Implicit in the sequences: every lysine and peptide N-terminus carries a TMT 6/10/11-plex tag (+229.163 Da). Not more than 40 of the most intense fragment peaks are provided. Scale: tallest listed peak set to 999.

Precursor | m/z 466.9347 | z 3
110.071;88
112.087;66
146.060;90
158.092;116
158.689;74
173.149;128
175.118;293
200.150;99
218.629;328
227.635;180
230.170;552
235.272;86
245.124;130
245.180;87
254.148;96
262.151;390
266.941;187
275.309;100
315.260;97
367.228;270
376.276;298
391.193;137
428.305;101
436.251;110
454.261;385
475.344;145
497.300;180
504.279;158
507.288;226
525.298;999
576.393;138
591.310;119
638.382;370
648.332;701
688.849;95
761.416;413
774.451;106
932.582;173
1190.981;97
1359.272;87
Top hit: HSALLGSLESR
P(correct): 0.99
PTMs: only the fixed ones; Monoisotopic mass: 1397.7830 Da; Error: -0.5 ppm; Cleavages seen: 10 of 10; Organism: Canis lupus; Measured neutral mass: 1397.782 Da; Order not fixed by the main ion series: none
Annotation:
  110.071 imm. H
  112.087 imm. R-NH3
  158.092 y1-NH3+
  175.118 y1+
  218.629 b2-H2O++
  227.635 b2++
  230.170 whole tag
  245.124 y2-NH3+
  254.148 b3-H2O++
  262.151 y2+
  367.228 b1+
  391.193 y3+
  436.251 b2-H2O+
  454.261 b2+
  497.300 a3+
  504.279 y4+
  507.288 b3-H2O+
  525.298 b3+
  591.310 y5+
  638.382 b4+
  648.332 y6+
  761.416 y7+

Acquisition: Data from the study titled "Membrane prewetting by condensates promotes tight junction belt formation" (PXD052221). Species sampled: Canis lupus familiaris. The sample: strain: MDCK-II. Cleaved with trypsin. The mass spectrometer used for acquisition was Orbitrap Fusion Lumos.